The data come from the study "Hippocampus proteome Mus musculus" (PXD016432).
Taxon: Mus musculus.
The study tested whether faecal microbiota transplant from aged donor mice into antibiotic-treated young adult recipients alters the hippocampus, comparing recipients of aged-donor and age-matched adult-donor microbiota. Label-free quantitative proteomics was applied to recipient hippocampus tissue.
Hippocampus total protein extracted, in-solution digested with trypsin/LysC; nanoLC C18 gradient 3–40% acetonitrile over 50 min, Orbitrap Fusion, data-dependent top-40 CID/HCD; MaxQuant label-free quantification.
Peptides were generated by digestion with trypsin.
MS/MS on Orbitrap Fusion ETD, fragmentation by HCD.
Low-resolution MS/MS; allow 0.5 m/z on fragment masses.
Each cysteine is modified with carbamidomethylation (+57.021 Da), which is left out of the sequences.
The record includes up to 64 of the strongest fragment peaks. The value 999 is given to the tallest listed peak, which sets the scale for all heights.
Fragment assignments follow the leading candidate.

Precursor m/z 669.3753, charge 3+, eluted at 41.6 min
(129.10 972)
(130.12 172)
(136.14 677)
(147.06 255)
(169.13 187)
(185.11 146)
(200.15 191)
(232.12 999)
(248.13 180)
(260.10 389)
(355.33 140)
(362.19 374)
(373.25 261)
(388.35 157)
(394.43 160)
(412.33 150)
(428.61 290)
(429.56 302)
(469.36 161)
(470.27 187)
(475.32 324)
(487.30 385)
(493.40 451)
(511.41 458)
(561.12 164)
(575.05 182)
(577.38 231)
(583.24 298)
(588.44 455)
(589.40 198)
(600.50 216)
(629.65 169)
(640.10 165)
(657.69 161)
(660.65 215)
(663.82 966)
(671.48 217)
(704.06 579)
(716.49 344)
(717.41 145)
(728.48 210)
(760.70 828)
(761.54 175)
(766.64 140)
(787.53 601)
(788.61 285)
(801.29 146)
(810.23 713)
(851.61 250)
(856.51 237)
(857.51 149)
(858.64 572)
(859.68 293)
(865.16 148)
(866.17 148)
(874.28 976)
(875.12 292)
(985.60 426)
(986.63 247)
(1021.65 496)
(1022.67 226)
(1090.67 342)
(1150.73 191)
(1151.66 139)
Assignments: y1-H2O = 129.10 | immonium Y = 136.14 | y1 = 147.06 | a2 = 232.12 | y2 = 248.13 | b2 = 260.10 | y3 = 362.19 | b3 = 388.35 | y7++ = 394.43 | b4-NH3 = 470.27 | y4 = 475.32 | b4 = 487.30 | b9++ = 493.40 | y9++ = 511.41 | b10++ = 575.05 | y16+++ or b5-NH3 = 583.24 | y5 = 588.44 | y5 iso1 = 589.40 | b5 = 600.50 | y11++ = 640.10 | b6 = 671.48 | y13++ = 704.06 | y6 = 716.49 | y6 iso1 = 717.41 | b7 = 728.48 | y14++ = 760.70 | b14++ = 766.64 | y7 = 787.53 | y7 iso1 = 788.61 | y15++ = 810.23 | b8 = 856.51 | b8 iso1 = 857.51 | y8 = 858.64 | y8 iso1 = 859.68 | y16-H2O++ = 865.16 | y16++ = 874.28 | b9 = 985.60 | b9 iso1 = 986.63 | y9 = 1021.65 | y9 iso1 = 1022.67 | y10 = 1150.73 | y10 iso1 = 1151.66
First choice: CVKVLAGQEYAAKIINTK
Conf.: firm, 99%
Modifications: only the fixed ones
Elemental formula: C89H152N24O26S
Monoisotopic mass: 2005.1030 Da
Error: +0.5 ppm
Cleavages seen: 16 of 17
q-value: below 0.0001
Protein match: Calcium/calmodulin-dependent protein kinase type II subunit alpha (Camk2a, P11798)
Residues: 30-47
Measured neutral mass: 2005.104 Da